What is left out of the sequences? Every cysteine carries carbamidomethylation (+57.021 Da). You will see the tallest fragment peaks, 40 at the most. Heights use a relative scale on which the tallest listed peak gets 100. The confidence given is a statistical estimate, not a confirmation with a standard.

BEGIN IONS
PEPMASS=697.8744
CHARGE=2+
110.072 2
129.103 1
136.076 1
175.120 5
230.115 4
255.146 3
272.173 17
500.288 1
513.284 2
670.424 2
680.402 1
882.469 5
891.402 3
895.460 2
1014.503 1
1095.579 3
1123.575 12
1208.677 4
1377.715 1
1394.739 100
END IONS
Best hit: GELGRPGVEVEPR
Estimated probability: 0.99
Alternative assignments: none
Modified residues: none
Calculated monoisotopic mass: 1393.7314 Da
Matched intensity: 90%
Bonds covered: 6 of 12
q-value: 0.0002
Protein match: ATP-dependent DNA helicase RecQ (recQ1, A0ABY3YYR1)
Location: 506-518
Species: Streptomyces rimosus
Precursor neutral mass: 1393.734 Da
Fragment assignments: 175.120 -> y1+, 272.173 -> y2+, 500.288 -> y4+, 882.469 -> y8+, 1095.579 -> y10+, 1208.677 -> y11+, 513.284 -> b5+, 895.460 -> b9+, 1123.575 -> b11+, 255.146 -> y2-NH3+, 1394.739 -> prec+

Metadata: Sample: Streptomyces rimosus subsp. rimosus. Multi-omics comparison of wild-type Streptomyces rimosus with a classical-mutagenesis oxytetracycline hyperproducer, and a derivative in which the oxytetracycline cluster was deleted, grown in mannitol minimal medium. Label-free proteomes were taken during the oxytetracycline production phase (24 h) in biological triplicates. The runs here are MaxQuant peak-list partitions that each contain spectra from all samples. The sample: material: cells. Cleavage enzyme: trypsin. Acquisition was done on Q Exactive HF. Fragment peaks have been charge-reduced to 1+ wherever their charge could be determined.